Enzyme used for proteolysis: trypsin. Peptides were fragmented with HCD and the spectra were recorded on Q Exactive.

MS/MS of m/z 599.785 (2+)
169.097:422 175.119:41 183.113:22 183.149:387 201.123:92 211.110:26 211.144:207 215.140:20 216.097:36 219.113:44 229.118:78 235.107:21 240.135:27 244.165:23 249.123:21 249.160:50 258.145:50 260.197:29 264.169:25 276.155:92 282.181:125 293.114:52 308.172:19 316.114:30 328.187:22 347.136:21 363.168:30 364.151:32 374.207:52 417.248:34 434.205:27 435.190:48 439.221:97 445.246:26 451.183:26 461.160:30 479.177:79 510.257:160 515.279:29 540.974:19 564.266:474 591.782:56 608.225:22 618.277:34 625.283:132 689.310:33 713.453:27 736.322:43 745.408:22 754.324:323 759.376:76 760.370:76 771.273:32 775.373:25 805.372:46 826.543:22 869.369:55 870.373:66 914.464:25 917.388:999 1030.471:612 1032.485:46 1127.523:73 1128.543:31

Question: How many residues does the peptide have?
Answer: A total of 10 residues.

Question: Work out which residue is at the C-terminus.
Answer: Lysine (K)

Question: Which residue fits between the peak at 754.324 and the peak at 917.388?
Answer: gap=163.064; residue=tyrosine (Y); residue mass=163.063

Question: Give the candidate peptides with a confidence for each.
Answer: {"APLYEDAYEK": "99%"}

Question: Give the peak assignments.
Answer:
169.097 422 b2
175.119 41 n/a
183.113 22 n/a
183.149 387 internal PL-CO
201.123 92 n/a
211.110 26 n/a
211.144 207 internal PL
215.140 20 n/a
216.097 36 n/a
219.113 44 n/a
229.118 78 n/a
235.107 21 internal AY
240.135 27 n/a
244.165 23 n/a
249.123 21 n/a
249.160 50 n/a
258.145 50 y2-H2O
260.197 29 n/a
264.169 25 b3-H2O
276.155 92 y2
282.181 125 b3
293.114 52 internal YE
308.172 19 n/a
316.114 30 internal EDA
328.187 22 n/a
347.136 21 n/a
363.168 30 n/a
364.151 32 internal AYE
374.207 52 internal PLY
417.248 34 a4
434.205 27 n/a
435.190 48 n/a
439.221 97 y3
445.246 26 b4
451.183 26 n/a
461.160 30 n/a
479.177 79 internal YEDA
510.257 160 y4
515.279 29 n/a
540.974 19 n/a
564.266 474 y9++
591.782 56 n/a
608.225 22 n/a
618.277 34 internal PLYED
625.283 132 y5
689.310 33 b6
713.453 27 n/a
736.322 43 n/a
745.408 22 n/a
754.324 323 y6
759.376 76 n/a
760.370 76 n/a
771.273 32 n/a
775.373 25 n/a
805.372 46 n/a
826.543 22 n/a
869.369 55 n/a
870.373 66 n/a
914.464 25 n/a
917.388 999 y7
1030.471 612 y8
1032.485 46 n/a
1127.523 73 y9
1128.543 31 n/a

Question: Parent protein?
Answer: Enolase-phosphatase E1 (mtnC, O67786), residues 100 to 109.

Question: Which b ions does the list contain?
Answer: b2, b3, b4 and b6.